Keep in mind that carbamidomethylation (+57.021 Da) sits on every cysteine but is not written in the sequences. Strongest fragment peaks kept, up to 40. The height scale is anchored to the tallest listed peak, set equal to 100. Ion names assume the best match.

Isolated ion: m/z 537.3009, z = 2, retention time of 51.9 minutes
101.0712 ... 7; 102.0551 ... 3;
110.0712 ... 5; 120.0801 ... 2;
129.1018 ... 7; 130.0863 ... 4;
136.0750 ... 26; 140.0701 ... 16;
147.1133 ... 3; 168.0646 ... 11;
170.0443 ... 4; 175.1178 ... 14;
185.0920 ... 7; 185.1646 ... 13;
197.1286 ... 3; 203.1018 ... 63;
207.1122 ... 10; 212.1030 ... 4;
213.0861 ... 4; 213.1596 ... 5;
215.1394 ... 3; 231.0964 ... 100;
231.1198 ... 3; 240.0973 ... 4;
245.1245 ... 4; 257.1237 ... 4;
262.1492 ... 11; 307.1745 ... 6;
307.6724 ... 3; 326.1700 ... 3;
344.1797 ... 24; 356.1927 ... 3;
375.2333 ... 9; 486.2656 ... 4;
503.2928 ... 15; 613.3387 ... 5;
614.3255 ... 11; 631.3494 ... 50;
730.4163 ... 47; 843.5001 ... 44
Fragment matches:
175.12 y1
262.15 y2
375.23 y3
503.29 y4
631.35 y5
730.42 y6
843.50 y7
231.10 b2
344.18 b3
245.12 y2-17
486.27 y4-17
613.34 y5-18
614.33 y5-17
307.17 y5-18^2+
213.09 b2-18
326.17 b3-18
203.10 a2
185.16 int. LV-28
213.16 int. LV
257.12 int. QQ
356.19 int. VQQ
101.07 Imm-Q
102.06 Imm-E
Likeliest peptide: TELVQQLSR (0.99)
Modified residues: none; Chemical formula: C45H80N14O16; Precursor error: -0.4 ppm; Intensity explained: 79%; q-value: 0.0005; Order taken from the database: T1-E2

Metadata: The protease used was trypsin. Run on Q Exactive, fragmented with HCD.